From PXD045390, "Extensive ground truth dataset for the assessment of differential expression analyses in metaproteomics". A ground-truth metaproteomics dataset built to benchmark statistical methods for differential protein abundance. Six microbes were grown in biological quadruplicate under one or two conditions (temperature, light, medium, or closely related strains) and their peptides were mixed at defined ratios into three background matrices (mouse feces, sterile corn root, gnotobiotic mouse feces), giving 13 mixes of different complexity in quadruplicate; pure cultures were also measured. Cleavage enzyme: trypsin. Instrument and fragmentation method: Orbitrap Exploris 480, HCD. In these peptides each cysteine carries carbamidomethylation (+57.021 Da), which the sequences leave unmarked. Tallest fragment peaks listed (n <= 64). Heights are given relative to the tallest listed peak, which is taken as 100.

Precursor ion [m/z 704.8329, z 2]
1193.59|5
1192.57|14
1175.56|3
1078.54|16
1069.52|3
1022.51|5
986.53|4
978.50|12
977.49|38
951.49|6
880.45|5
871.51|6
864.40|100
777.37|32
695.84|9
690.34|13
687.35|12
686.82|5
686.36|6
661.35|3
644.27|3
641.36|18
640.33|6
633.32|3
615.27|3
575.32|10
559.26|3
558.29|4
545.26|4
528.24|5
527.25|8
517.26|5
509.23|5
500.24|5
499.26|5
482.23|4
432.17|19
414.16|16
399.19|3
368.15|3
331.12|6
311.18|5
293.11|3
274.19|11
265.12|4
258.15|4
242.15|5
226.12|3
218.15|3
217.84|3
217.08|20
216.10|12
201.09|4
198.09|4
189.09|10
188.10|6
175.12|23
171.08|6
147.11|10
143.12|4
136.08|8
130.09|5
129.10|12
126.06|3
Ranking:
* SENTLSSDATEVR - confident
Calculated mass: 1407.6478 Da
Precursor error: +2.5 ppm
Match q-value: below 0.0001
From protein: Lysine--tRNA ligase (lysS, Q1MBK9)
Position in protein: 6-18
Species: Rhizobium johnstonii
Peak labels:
  175.12 y1
  274.19 y2
  575.32 y5
  690.34 y6
  777.37 y7
  864.40 y8
  977.49 y9
  1078.54 y10
  1192.57 y11
  217.08 b2
  331.12 b3
  432.17 b4
  545.26 b5
  558.29 y5-NH3
  1175.56 y11-NH3
  414.16 b4-H2O
  527.25 b5-H2O
  615.27 b6-NH3
  189.09 a2
  517.26 a5
  188.10 internal NT-CO
  198.09 internal NT-H2O
  216.10 internal NT